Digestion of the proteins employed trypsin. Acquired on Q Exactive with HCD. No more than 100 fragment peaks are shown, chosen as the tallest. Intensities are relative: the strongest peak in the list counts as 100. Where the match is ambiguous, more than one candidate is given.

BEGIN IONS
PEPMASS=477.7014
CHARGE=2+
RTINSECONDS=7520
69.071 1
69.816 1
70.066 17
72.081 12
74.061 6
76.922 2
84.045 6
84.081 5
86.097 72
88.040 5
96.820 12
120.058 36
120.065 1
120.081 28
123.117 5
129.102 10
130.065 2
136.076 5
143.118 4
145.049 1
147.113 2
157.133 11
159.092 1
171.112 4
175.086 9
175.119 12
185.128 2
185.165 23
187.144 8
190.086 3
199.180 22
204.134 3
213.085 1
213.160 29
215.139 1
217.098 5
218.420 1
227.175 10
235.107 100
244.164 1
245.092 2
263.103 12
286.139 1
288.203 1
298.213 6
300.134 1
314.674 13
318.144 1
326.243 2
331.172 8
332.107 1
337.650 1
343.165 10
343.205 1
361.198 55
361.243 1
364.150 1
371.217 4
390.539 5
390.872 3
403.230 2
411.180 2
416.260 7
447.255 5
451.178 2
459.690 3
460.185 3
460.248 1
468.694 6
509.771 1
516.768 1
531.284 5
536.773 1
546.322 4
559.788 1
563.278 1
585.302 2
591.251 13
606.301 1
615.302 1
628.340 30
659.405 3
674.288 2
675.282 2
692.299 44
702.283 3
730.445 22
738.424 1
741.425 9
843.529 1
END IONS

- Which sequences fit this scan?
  {"DFTDDWR": "highly likely"}

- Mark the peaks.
  - immonium T, 74.06
- a1+, 88.04
- immonium F, 120.08
- immonium W, 159.09
- y1+, 175.12
- a2+, 235.11
- b2-H2O+, 245.09
- b2+, 263.10
- internal TDD, 332.11
- y5-H2O++, 337.65
- y2+, 361.20
- b3+, 364.15
- y6-H2O++, 411.18
- parent-H2O++, 468.69
- y4+, 591.25
- y5-H2O+, 674.29
- y5+, 692.30

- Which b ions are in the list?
  b2 and b3.

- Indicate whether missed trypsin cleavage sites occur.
  Zero.

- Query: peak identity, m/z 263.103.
  The peak at m/z 263.103 comes from b2+, that is, the first 2 residues (DF), charge 1+.

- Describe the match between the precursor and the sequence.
  Error in ppm: +0.4 (calculated m/z 477.7012).